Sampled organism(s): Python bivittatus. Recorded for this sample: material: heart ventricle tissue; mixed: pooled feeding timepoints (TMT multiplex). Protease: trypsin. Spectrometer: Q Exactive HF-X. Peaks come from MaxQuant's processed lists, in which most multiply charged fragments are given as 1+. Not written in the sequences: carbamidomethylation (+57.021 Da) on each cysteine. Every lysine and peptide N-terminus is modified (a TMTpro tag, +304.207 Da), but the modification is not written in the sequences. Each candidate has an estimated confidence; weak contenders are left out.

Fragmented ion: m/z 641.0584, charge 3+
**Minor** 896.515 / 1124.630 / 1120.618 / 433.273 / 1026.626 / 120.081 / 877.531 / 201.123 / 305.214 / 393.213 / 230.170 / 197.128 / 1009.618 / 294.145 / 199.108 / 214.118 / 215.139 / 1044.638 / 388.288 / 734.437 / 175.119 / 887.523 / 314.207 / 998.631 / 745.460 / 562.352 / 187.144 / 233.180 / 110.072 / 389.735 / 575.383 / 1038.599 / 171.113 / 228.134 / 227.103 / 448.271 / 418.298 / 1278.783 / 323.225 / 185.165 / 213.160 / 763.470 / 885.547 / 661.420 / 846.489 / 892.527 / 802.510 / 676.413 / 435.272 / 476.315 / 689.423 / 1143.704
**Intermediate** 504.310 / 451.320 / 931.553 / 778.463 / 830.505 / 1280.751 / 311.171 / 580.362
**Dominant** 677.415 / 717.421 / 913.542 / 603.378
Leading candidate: GAAVNLTLVTPEK
Reliability: very strong
Other possibilities: none in contention
Modifications: only the fixed ones; Precursor mass error: -0.4 ppm; Share of listed intensity explained: 77%; Backbone bonds with an ion: 11 of 12; Order not shown by the fragments: G1-A2
Explained peaks:
y3	677.42
b5	717.42
b7-H2O	913.54
b4	603.38
b3	504.31
y1	451.32
b7	931.55
y4	778.46
b6	830.51
y2	580.36
b2	433.27
b8-H2O	1026.63
y5	877.53
int(VT)	201.12
whole tag	305.21
int(LT-H2O)	197.13
int(TP)	199.11
int(VN)	214.12
int(LT)	215.14
b8	1044.64
int(TLV)	314.21
y2-H2O	562.35
int(LT-CO)	187.14
y4²⁺	389.74
a4	575.38
int(AV)	171.11
int(NL)	228.13
int(PE)	227.10
int(LV-CO)	185.17
int(LV)	213.16
a6	802.51
a3	476.32
a5	689.42
b9	1143.70